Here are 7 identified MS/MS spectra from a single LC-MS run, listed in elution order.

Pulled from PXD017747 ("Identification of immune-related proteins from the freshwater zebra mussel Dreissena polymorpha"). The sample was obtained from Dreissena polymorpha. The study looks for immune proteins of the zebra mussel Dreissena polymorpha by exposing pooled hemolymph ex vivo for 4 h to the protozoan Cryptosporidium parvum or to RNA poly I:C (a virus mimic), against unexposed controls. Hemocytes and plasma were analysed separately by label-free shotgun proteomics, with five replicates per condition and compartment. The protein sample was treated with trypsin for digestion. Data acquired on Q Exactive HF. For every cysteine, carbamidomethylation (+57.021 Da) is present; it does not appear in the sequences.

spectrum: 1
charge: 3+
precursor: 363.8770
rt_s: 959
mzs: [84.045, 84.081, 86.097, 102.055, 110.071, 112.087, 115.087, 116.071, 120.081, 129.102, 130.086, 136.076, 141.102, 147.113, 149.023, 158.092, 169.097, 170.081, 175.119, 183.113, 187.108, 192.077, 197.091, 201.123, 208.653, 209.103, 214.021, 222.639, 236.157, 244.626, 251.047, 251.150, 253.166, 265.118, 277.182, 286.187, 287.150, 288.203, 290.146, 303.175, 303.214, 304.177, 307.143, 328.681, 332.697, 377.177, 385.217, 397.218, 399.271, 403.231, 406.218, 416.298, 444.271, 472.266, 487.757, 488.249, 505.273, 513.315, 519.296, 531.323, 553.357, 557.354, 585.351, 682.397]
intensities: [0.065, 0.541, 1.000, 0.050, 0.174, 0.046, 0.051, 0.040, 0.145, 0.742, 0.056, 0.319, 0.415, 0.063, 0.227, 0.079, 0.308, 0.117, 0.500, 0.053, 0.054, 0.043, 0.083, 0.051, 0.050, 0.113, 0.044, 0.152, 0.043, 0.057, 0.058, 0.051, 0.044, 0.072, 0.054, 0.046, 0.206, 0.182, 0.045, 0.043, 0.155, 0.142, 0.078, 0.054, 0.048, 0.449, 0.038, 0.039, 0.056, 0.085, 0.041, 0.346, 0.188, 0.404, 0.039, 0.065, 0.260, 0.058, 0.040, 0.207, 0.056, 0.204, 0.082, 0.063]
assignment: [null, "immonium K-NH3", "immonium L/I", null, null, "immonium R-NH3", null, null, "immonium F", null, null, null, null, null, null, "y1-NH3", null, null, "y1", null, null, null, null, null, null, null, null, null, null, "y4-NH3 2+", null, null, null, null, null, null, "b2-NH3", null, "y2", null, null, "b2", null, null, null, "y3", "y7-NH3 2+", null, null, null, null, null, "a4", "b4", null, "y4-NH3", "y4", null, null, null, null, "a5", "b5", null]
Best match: FRPAIKSDR (0.99)

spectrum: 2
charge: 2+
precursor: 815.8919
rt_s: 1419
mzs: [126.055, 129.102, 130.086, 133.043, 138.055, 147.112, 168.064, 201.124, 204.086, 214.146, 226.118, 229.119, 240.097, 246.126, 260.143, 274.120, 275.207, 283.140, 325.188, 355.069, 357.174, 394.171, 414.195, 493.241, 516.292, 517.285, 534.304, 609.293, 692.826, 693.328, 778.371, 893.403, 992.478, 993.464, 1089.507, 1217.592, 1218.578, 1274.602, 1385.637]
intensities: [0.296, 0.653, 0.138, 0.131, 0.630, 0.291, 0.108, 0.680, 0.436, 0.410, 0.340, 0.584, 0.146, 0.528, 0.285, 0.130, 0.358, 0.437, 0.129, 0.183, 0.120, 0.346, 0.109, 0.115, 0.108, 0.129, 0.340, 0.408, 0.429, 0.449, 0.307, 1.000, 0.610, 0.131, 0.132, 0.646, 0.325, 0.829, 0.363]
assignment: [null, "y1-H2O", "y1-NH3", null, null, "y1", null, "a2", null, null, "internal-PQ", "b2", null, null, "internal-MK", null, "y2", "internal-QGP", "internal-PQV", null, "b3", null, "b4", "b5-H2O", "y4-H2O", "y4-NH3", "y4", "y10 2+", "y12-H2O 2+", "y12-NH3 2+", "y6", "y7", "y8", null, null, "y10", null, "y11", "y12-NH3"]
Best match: VEQGPQVDEDQMKK (0.99)

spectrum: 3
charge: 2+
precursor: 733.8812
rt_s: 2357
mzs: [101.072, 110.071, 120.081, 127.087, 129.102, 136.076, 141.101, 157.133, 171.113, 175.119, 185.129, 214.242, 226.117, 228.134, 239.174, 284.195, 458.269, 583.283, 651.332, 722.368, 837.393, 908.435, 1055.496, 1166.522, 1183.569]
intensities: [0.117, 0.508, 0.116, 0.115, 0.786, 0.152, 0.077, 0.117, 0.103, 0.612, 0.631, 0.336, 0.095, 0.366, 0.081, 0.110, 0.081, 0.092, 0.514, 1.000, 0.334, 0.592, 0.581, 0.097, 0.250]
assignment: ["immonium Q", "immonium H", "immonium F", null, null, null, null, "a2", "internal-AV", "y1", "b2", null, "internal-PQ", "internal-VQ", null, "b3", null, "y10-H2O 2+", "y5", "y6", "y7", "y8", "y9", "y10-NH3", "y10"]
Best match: LAVQFADAPQNHR (0.99)

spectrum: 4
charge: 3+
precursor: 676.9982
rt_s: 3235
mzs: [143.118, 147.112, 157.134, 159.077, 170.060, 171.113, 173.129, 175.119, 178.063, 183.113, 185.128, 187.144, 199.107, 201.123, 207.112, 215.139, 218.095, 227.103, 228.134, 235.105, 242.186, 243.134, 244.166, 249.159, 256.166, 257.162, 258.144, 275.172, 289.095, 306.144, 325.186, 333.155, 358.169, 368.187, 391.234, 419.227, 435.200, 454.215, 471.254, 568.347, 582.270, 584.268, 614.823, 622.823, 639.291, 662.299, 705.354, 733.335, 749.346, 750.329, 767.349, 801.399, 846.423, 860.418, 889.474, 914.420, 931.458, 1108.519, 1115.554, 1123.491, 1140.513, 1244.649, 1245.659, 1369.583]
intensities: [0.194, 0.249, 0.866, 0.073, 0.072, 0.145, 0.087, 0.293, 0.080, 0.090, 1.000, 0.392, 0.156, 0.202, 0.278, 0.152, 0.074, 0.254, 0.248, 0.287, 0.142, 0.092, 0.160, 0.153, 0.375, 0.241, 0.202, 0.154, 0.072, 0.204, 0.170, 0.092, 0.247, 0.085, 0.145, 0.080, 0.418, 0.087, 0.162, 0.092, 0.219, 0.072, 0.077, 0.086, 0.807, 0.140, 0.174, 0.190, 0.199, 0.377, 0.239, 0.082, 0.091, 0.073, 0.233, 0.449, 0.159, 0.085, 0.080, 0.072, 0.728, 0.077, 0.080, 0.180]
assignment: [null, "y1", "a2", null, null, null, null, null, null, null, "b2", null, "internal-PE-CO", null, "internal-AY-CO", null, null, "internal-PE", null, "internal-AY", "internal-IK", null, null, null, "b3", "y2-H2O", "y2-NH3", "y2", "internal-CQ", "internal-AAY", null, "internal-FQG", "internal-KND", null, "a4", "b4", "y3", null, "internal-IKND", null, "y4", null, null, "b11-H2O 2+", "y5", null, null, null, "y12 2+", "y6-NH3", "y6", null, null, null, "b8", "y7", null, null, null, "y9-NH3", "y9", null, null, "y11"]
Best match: LAAYIKNDPEFQGFCQK (0.99)

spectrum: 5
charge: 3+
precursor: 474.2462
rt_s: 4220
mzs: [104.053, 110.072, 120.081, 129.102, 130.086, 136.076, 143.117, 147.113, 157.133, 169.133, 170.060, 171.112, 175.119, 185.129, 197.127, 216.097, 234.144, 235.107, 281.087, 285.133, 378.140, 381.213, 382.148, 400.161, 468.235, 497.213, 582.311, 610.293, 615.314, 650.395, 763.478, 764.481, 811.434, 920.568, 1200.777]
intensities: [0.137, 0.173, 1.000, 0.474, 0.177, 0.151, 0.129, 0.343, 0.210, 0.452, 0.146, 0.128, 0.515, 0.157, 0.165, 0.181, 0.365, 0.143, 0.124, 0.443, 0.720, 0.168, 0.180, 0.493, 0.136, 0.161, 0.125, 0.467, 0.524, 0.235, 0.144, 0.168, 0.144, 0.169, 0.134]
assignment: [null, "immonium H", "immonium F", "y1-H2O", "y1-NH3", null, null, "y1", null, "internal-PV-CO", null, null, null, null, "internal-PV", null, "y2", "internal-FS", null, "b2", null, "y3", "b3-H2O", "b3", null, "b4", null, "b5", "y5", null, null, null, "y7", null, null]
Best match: FHDPLPVFSFSK (0.99)

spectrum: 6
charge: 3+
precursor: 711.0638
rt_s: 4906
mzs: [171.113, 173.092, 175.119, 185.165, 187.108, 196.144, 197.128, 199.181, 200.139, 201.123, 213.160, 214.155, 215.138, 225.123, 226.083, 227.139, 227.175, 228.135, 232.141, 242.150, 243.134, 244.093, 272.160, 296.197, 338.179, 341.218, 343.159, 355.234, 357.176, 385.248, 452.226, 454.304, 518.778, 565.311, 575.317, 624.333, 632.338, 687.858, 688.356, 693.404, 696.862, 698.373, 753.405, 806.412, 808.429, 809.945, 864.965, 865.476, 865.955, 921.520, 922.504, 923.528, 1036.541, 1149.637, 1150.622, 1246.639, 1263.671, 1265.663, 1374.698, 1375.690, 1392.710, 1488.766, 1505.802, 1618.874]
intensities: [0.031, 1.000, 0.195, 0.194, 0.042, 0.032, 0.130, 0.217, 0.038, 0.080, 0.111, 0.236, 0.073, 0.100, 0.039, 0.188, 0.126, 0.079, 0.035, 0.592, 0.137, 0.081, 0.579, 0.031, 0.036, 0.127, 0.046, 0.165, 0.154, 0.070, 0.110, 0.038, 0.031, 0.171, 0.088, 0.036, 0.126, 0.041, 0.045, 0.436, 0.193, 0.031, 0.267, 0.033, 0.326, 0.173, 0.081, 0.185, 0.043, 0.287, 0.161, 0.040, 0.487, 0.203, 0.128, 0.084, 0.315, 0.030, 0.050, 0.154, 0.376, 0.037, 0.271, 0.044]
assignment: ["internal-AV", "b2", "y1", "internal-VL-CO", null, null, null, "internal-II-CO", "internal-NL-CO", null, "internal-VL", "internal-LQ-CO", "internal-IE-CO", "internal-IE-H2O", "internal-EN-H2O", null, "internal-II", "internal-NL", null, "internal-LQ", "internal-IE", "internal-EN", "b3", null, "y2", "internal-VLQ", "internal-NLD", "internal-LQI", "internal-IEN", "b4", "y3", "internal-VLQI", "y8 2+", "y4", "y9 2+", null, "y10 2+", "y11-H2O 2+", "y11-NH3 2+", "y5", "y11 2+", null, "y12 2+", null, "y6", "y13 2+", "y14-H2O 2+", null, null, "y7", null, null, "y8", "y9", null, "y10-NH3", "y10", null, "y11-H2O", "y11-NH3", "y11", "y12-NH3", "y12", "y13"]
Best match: TAVLQIIENLDIDKLNYR (0.99)

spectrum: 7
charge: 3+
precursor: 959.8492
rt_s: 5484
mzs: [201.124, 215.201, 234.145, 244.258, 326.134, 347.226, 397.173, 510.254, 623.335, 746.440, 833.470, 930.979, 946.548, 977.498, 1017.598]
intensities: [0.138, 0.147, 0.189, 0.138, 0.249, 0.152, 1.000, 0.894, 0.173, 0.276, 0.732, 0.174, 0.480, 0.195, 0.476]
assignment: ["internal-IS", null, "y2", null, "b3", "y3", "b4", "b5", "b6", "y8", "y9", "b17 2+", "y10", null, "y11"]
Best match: (ac)-GEPALIASDKISFVENFALSGSAAIISK (0.90)